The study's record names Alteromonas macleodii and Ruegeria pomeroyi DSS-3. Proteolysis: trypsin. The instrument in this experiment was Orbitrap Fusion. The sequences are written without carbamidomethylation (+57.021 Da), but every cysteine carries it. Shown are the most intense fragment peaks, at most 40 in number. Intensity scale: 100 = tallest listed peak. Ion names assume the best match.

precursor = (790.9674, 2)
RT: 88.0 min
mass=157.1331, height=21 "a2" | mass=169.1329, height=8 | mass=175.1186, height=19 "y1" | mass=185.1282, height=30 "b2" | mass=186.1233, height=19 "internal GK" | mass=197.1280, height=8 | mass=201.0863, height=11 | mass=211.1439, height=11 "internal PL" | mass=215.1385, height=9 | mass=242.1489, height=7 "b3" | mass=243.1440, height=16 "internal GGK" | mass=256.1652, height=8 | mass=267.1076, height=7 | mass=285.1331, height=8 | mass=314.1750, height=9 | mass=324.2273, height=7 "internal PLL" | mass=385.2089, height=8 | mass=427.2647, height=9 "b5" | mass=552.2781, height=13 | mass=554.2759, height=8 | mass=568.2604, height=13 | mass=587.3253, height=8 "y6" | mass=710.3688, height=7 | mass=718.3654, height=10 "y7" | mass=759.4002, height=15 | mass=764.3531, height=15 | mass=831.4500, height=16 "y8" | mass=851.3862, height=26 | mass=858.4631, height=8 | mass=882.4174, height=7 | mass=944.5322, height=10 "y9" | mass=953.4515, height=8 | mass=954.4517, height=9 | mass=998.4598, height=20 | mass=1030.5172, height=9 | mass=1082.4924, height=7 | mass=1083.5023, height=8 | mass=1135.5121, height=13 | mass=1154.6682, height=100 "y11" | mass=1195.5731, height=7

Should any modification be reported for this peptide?
Negative.

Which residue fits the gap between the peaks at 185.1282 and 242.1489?
With a residue mass of 57.0215, glycine (G) matches the gap of 57.0207.

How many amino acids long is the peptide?
Residues: 16.

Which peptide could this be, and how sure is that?
  LAGGKPLLLMAGGQVR, probability 0.99
Likely also present: AIMEHFSPDEFTR/2 at m/z 790.36, with y4 552.28, y6 764.35, y7 851.39, y8 998.46, y9 1135.51